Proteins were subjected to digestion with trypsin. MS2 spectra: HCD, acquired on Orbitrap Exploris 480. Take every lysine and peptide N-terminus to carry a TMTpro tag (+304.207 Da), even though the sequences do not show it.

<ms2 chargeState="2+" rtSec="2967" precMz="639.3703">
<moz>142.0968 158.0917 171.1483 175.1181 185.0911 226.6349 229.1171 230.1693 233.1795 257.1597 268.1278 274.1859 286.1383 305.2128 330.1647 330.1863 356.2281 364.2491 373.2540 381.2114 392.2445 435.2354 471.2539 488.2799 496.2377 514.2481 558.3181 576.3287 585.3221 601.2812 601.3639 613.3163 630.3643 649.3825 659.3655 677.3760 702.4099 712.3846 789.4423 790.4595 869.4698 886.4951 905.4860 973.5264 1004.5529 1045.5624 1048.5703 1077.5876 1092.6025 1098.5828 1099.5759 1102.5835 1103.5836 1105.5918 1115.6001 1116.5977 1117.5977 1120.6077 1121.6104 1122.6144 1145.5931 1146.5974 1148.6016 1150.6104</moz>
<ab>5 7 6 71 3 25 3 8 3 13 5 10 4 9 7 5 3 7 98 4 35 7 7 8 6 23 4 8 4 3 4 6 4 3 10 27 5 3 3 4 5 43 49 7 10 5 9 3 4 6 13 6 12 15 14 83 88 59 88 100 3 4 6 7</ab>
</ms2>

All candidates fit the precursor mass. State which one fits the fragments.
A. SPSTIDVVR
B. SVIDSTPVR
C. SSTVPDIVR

A.

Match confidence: 99%
Marked peaks: 373.2540 = y(3)+; 175.1181 = y(1)+; 905.4860 = b(6)+; 886.4951 = y(8)+; 392.2445 = b(1)+; 677.3760 = b(4)+; 514.2481 = internal PSTID; 257.1597 = y(2)-NH3+; 1004.5529 = b(7)+; 659.3655 = b(4)-H2O+; 274.1859 = y(2)+; 305.2128 = tag ion; 576.3287 = b(3)+; 488.2799 = y(4)+; 471.2539 = y(4)-NH3+; 364.2491 = a(1)+; 435.2354 = y(8)-NH3++; 158.0917 = y(1)-NH3+; 330.1647 = internal TID; 613.3163 = internal PSTIDV; 268.1278 = internal PST-H2O; 869.4698 = y(8)-NH3+; 702.4099 = y(6)+; 558.3181 = b(3)-H2O+; 790.4595 = b(5)+; 601.3639 = y(5)+; 630.3643 = precursor-H2O++; 286.1383 = internal PST; 789.4423 = y(7)+; 185.0911 = internal PS; 356.2281 = y(3)-NH3+; 229.1171 = internal ID; 649.3825 = a(4)+